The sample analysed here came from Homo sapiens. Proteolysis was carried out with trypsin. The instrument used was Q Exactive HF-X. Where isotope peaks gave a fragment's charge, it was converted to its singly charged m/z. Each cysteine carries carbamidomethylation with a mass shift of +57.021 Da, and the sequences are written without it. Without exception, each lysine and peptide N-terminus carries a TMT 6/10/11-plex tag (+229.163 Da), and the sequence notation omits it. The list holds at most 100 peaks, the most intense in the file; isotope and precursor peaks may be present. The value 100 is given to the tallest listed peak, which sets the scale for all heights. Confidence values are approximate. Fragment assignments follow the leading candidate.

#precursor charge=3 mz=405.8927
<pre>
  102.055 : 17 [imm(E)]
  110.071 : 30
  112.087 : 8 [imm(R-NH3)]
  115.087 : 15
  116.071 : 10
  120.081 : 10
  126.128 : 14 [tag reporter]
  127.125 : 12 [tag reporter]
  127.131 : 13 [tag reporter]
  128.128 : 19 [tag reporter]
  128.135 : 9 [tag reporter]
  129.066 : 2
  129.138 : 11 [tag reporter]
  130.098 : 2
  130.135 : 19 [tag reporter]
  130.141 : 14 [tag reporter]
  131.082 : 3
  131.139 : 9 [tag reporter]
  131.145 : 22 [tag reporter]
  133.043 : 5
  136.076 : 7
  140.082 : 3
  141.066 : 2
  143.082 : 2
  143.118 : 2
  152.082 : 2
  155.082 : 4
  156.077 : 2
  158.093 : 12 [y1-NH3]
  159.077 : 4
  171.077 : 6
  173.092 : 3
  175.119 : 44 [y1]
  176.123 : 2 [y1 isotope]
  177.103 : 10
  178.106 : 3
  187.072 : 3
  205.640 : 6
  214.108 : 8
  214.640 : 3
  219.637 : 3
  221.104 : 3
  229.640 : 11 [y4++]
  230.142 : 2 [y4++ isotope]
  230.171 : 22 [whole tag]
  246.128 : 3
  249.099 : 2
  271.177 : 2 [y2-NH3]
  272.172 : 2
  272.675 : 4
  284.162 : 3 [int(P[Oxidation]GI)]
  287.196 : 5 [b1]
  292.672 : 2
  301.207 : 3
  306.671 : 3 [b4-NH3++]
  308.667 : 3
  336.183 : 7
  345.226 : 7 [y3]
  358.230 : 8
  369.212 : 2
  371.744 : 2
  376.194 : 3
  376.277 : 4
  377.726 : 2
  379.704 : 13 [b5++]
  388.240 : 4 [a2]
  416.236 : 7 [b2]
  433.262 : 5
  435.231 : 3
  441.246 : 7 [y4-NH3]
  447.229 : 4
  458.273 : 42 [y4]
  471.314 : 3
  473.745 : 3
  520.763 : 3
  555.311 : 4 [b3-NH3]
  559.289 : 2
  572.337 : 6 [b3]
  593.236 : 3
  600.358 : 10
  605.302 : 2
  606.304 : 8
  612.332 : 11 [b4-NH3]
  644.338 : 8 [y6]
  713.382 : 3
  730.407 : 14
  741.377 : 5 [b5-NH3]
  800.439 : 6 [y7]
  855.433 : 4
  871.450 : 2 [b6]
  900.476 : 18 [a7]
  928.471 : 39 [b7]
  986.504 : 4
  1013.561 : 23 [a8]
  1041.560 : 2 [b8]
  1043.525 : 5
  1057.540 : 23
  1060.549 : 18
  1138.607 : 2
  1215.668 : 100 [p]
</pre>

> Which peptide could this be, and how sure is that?
1) GERGEP[Oxidation]GIR (probable)